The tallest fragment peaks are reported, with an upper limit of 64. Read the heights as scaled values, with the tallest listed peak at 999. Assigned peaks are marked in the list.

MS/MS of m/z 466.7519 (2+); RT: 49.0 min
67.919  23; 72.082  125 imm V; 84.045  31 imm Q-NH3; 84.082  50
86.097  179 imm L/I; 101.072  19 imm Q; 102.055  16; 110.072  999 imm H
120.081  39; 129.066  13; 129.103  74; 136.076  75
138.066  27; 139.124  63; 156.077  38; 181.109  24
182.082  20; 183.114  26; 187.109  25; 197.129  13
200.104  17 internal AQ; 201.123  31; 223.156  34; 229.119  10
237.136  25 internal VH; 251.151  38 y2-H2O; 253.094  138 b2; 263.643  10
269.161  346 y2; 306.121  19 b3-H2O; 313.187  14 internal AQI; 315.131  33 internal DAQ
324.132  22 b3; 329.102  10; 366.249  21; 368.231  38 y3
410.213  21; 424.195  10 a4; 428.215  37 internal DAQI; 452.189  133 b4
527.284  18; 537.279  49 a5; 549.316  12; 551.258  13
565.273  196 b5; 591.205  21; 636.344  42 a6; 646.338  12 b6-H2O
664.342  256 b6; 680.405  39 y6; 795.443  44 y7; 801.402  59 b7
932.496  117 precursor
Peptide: HDAQIVHI
Confidence in the match: 0.99
Other candidates: n/a
PTMs: none
Calculated monoisotopic mass: 931.4876 Da
Error: +1.8 ppm
Intensity explained: 81%
Source protein: Roquin-2 (RC3H2, Q9HBD1)
Taxon: Homo sapiens
Order taken from the database: none

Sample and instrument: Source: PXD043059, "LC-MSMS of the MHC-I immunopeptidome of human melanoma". The sample material stems from Homo sapiens. Conditions of this sample: extract: MHC class I immunoprecipitated peptides. The samples were not digested with a protease. Instrument of acquisition: orbitrap.